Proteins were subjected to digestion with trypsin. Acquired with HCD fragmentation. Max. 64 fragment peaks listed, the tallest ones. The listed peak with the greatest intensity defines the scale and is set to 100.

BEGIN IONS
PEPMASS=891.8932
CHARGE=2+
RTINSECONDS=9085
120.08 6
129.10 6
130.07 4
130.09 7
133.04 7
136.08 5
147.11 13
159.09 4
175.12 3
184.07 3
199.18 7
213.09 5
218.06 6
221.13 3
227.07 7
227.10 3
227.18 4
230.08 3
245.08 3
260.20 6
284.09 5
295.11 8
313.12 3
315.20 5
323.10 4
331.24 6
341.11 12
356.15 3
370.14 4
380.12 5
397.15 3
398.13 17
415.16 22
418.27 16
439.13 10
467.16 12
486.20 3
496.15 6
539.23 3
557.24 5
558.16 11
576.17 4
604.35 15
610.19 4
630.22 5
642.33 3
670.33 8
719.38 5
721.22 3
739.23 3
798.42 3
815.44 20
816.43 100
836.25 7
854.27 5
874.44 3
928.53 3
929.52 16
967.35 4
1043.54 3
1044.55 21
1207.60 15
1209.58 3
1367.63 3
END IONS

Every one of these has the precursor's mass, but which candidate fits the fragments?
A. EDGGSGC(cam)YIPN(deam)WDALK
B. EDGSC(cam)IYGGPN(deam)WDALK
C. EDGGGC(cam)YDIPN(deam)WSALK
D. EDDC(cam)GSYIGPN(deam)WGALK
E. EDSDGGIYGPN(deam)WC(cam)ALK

Pick C, EDGGGC(cam)YDIPN(deam)WSALK. b and y ions matched to peaks: 4 for A, 4 for B, 16 for C, 4 for D and 4 for E.

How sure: near certain, 99%
Fragment ions:
129.10: y(1)-H2O
130.09: y(1)-NH3
133.04: imm C(cam)
136.08: imm Y
147.11: y(1)
159.09: imm W
213.09: internal PN(deam)
218.06: internal GC(cam)
227.07: b(2)-H2O
230.08: internal DGG
245.08: b(2)
260.20: y(2)
284.09: b(3)-H2O
331.24: y(3)
341.11: b(4)-H2O
398.13: b(5)-H2O
418.27: y(4)
439.13: internal C(cam)YD
486.20: internal PN(deam)WS
496.15: internal GC(cam)YD
557.24: internal PN(deam)WSA
558.16: b(6)-H2O
576.17: b(6)
604.35: y(5)
670.33: internal PN(deam)WSAL
719.38: y(6)
721.22: b(7)-H2O
739.23: b(7)
798.42: y(7)-H2O
816.43: y(7)
836.25: b(8)-H2O
854.27: b(8)
929.52: y(8)
967.35: b(9)
1044.55: y(9)
1207.60: y(10)
1367.63: y(11)